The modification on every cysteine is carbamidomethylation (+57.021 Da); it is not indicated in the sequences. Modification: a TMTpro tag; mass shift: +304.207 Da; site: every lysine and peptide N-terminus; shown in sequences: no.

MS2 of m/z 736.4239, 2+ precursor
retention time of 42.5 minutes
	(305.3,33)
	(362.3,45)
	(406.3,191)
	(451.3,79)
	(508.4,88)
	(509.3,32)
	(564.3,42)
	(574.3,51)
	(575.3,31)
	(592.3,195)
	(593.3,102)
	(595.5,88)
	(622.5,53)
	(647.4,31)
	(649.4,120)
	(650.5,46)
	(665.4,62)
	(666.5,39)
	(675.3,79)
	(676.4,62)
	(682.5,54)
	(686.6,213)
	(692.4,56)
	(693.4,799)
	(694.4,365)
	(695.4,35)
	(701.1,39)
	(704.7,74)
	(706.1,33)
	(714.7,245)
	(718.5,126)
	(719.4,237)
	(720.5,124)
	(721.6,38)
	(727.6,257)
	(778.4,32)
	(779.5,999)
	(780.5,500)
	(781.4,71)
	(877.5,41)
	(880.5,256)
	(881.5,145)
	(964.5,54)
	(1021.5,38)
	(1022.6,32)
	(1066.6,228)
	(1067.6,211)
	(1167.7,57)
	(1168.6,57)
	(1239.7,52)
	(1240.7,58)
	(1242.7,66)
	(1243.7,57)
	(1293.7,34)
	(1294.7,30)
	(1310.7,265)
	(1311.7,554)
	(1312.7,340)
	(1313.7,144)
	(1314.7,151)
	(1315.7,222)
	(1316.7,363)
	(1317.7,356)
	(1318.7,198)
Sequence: TWTPSSGK
Certainty: secure
Not ruled out: none in contention
Elemental formula: C54[13C]14H108N12[15N]4O19
Calculated monoisotopic mass: 1470.8328 Da
Mass error: +0.3 ppm
Cleavages seen: 7 of 7
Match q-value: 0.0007
Cleavage: one end was not made by the enzyme
Residues the ladder does not order: none
Fragment matches: y(1) = 451.3; y(2) = 508.4; y(3) = 595.5; y(4) = 682.5; y(5) = 779.5; y(6) = 880.5; y(7) = 1066.6; b(1) = 406.3; b(2) = 592.3; b(3) = 693.4; b(5) = 877.5; b(6) = 964.5; b(7) = 1021.5; b(2)-H2O = 574.3; b(3)-H2O = 675.3; a(2) = 564.3; prec-H2O²⁺ = 727.6; y(2) 13C = 509.3; b(3) 13C = 694.4; y(5) 13C = 780.5; y(6) 13C = 881.5

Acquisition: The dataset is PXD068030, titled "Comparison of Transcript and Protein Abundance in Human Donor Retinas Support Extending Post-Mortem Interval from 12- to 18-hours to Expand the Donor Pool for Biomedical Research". Sample: Homo sapiens. Conditions of this sample: material: retina (macular punch inferior to fovea); mixed in multiplex: post-mortem interval 12 h and 18 h, 7 donors; fraction: high pH fraction 31% acetonitrile. Protein digestion was performed with trypsin. The fragmentation method was CID, and the measurements were made on Orbitrap Eclipse. The fragment scans are low resolution (about ±0.5 m/z).